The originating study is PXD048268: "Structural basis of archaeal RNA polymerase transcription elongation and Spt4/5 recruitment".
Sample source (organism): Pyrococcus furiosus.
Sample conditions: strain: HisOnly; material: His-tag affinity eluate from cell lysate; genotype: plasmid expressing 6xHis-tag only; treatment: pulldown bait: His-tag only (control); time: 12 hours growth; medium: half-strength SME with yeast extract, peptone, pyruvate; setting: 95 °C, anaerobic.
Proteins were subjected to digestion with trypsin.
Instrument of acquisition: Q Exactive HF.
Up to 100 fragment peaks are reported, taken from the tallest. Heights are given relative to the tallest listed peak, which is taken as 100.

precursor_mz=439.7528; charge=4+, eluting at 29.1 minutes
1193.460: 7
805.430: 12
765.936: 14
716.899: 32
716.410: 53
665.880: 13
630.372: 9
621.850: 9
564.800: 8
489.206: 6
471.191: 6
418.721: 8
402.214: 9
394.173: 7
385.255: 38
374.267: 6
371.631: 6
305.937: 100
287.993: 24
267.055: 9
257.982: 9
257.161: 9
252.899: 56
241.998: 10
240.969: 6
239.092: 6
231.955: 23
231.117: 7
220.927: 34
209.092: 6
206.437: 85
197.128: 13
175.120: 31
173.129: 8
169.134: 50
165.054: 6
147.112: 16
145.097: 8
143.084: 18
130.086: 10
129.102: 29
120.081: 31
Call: GAPVTAFTRIDNKPIR, probability 90%
Molecular formula: C78H130N24O22 | Calculated mass: 1754.9792 Da | Precursor mass error: +1.7 ppm | Intensity explained: 23% | Source protein: Pyruvate/ketoisovalerate oxidoreductases common subunit gamma (porG, Q51799) | Protein positions: 44-59 | Residues whose order the peaks leave open: G1-P3, F7-K13, P14-I15
Labelled peaks: 175.120 is y1+ +R | 385.255 is y3+ +PI | 630.372 is y10++ | 665.880 is y11++ +A | 716.410 is y12++ +T | 765.936 is y13++ +V | 621.850 is y10-NH3++ | 120.081 is imm. F